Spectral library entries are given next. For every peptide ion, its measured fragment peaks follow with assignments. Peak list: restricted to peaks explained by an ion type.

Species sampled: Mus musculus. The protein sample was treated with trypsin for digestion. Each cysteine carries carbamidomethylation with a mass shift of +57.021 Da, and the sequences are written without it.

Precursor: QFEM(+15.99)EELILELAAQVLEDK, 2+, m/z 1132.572
(101.071 285) <a1>
(120.081 950) <immonium F>
(129.102 794) <y1-H2O>
(130.086 316) <y1-NH3>
(147.112 500) <y1>
(213.159 220) <VL internal>
(243.133 224) <EL internal>
(248.137 246) <a2>
(262.139 345) <y2>
(277.084 635) <EM(+15.99) internal>
(373.168 284) <y3-H2O>
(388.153 243) <b3-NH3>
(391.181 261) <y3>
(504.266 712) <y4>
(535.182 626) <b4-NH3>
(603.337 408) <y5>
(664.228 422) <b5-NH3>
(731.393 259) <y6>
(793.263 523) <b6-NH3>
(802.434 269) <y7>
(873.467 624) <y8>
(905.383 256) <b7-H2O>
(906.362 329) <b7-NH3>
(923.395 282) <b7>
(986.562 500) <y9>
(1115.591 951) <y10>
(1124.061 560) <parent-NH3++>
(1228.683 1000) <y11>
(1341.780 406) <y12>
(1454.821 334) <y13>
ID confidence: firm

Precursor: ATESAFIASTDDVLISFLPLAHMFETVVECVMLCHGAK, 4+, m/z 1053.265
(120.081 351) <immonium F>
(145.098 83) <a2>
(155.082 173) <b2-H2O>
(173.092 150) <b2>
(233.164 166) <FI-CO internal>
(261.158 124) <FI internal>
(275.172 78) <y3>
(284.125 151) <b3-H2O>
(306.144 115) <SAF internal>
(330.129 126) <DDV internal>
(332.109 102) <TDD internal>
(371.156 153) <b4-H2O>
(389.163 121) <b4>
(412.229 135) <y4>
(419.141 167) <STDD internal>
(419.231 100) <SAFI internal>
(431.177 91) <TDDV internal>
(442.194 237) <b5-H2O>
(443.210 126) <DDVL internal>
(460.206 217) <b5>
(589.255 442) <b6-H2O>
(607.271 177) <b6>
(685.342 146) <y6>
(702.339 305) <b7-H2O>
(720.347 104) <b7>
(773.392 79) <b8-H2O>
(816.386 206) <y7>
(915.451 146) <y8>
(1024.467 163) <y17++>
(1075.490 198) <y9>
(1156.548 90) <y20-NH3++>
(1165.057 939) <y20++>
(1204.529 271) <y10>
(1221.587 259) <y21++>
(1295.121 267) <y22++>
(1303.600 265) <y11>
(1338.640 1000) <y23++>
(1395.191 486) <y24++>
(1451.727 243) <y25++>
(1452.223 557) <y25++ isotope>
(1503.722 80) <y13>
(1779.792 156) <y15>
(1910.878 84) <y16>
(2047.903 101) <y17>
ID confidence: firm

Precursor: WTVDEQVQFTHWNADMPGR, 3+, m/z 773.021
(101.071 97) <immonium Q>
(110.072 176) <immonium H>
(120.081 324) <immonium F>
(159.091 1000) <immonium W>
(173.128 123) <TV-CO internal>
(175.119 150) <y1>
(201.123 90) <TV internal>
(228.136 97) <QV internal>
(245.076 99) <DE internal>
(260.138 187) <a2>
(270.123 292) <b2-H2O>
(288.134 229) <b2>
(329.192 316) <y3>
(373.135 177) <DEQ internal>
(460.233 665) <y4>
(472.204 123) <VDEQ internal>
(542.242 117) <y9++>
(575.262 98) <y5>
(646.294 130) <y6>
(666.305 103) <y11++>
(721.318 112) <y12-H2O++>
(721.817 192) <y12-NH3++>
(730.327 120) <y12++>
(760.339 329) <y7>
(779.860 209) <y13++>
(835.383 105) <y14-NH3++>
(843.893 108) <y14++>
(946.420 379) <y8>
(965.928 234) <y16++>
(1015.458 316) <y17++>
(1065.986 131) <y18++>
(1066.490 190) <y18++ isotope>
(1083.481 298) <y9>
(1184.531 214) <y10>
(1331.590 196) <y11>
(1459.649 143) <y12>
ID confidence: firm